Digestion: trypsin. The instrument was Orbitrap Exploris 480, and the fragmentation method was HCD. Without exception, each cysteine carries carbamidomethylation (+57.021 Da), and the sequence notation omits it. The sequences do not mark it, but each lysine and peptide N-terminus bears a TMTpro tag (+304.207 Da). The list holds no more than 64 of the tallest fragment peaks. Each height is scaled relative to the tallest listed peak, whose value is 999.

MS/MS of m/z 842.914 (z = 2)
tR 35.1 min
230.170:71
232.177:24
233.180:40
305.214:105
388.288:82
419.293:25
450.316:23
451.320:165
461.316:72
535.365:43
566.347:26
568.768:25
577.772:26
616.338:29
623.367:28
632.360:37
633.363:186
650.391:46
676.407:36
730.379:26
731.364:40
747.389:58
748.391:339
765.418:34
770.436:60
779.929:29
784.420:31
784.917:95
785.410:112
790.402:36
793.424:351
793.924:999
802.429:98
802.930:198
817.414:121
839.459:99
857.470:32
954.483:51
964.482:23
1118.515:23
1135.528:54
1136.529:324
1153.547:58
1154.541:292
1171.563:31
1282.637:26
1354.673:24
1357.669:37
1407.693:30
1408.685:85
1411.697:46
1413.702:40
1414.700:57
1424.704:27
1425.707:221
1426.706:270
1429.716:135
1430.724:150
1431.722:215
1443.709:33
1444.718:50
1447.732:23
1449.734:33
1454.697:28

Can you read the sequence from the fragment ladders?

Precursor m/z = 842.914, charge = 2+, neutral mass = 1683.813 Da.

y ions: C-terminus first, starting mass water plus a proton (19.018):
y1 451.320: +432.302 = K(+304.21)
y2 566.347: +115.027 = D
y3 623.367: +57.020 = G
y4 770.436: +147.069 = F
From the last y ion to the whole peptide (MH+): 914.38 = a gap (residues unknown)

From the N-terminus, the b series, with one proton (1.007) as its origin:
b1 461.316: +460.309 = R with the terminal +304.21
b3 633.363: +172.047 = a gap that could be D + G
b4 748.391: +115.028 = D

Joining the ladders at b 748.391 and y 770.436: 167.00 = S(+79.97)

Partial sequence: R(172.047 Da)DS(+79.97)FGDK.

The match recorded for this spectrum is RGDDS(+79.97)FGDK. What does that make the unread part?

172.047 = GD (calculated 172.048)
Peptide mass: 1683.811 Da (calculated).

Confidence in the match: high
Peak assignments: 305.21 (whole tag), 451.32 (y1), 461.32 (b1), 566.35 (y2), 568.77 (b8-H3PO4²⁺), 616.34 (b3-NH3), 623.37 (y3), 633.36 (b3), 730.38 (b4-H2O), 731.36 (b4-NH3), 748.39 (b4), 770.44 (y4), 793.92 (precursor-H3PO4²⁺), 817.41 (b5-H3PO4), 839.46 (y5-H3PO4), 954.48 (y6-H3PO4), 964.48 (b6-H3PO4), 1136.53 (b8-H3PO4)